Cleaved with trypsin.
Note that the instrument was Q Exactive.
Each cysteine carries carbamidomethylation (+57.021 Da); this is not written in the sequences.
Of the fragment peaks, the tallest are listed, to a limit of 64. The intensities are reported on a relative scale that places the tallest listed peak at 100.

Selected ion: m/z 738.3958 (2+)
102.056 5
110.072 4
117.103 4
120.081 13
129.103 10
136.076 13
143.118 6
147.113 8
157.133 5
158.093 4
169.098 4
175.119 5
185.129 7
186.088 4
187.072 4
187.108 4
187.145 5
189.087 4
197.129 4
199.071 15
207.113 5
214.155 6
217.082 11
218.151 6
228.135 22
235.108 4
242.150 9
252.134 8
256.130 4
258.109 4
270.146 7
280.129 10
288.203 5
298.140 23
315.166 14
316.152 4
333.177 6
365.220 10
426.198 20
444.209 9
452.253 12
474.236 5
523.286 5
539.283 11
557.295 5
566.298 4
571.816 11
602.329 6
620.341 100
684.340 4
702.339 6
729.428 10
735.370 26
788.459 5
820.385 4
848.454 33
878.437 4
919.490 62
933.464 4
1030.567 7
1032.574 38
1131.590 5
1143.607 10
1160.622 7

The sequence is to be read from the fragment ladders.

The precursor ion at m/z 738.3958 carries charge 2+, so its neutral mass is 1474.777 Da.

y series, read from the C-terminus, starting from water plus a proton (19.018):
y1 147.113: +128.095 = K
y2 218.151: +71.038 = A
y3 365.220: +147.069 = F
y4 452.253: +87.033 = S
y5 523.286: +71.033 = A
y6 620.341: +97.055 = P
y7 735.370: +115.029 = D
y8 848.454: +113.084 = L/I
y9 919.490: +71.036 = A
y10 1032.574: +113.084 = L/I
How far from the last y ion to MH+? 443.21 = a stretch that the mass alone does not identify

The b series is read from the N-terminus and starts from a proton (1.007):
b2 217.082: +216.075 = a gap, perhaps D + T, or E + S
b3 316.152: +99.070 = V
b4 444.209: +128.057 = Q
b5 557.295: +113.086 = L/I

The steps fix [gap 216.075]VQLALDPASFAK, where a mass stands for residues that they leave open. Any L could be I.

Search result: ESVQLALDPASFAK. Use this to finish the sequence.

- ES: calculated 216.075, observed 216.075
The peptide's calculated mass is 1474.767 Da.

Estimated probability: 99%
Peak labels: a1 at 102.056; imm. F at 120.081; y1-18 at 129.103; y1 at 147.113; internal LA-28 at 157.133; internal PA at 169.098; internal LA at 185.129; internal SV at 187.108; a2 at 189.087; b2-18 at 199.071; internal SF-28 at 207.113; internal QL-28 at 214.155; b2 at 217.082; y2 at 218.151; internal VQ at 228.135; internal SF at 235.108; internal QL at 242.150; internal PAS at 256.130; b3-18 at 298.140; internal SVQ at 315.166; b3 at 316.152; y3 at 365.220; b4-18 at 426.198; b4 at 444.209; y4 at 452.253; internal PASFA at 474.236; y5 at 523.286; b5-18 at 539.283; b5 at 557.295; y11-18^2 at 571.816; y6-18 at 602.329; y6 at 620.341; y7 at 735.370; y8 at 848.454; y9 at 919.490; y10 at 1032.574; y11-17 at 1143.607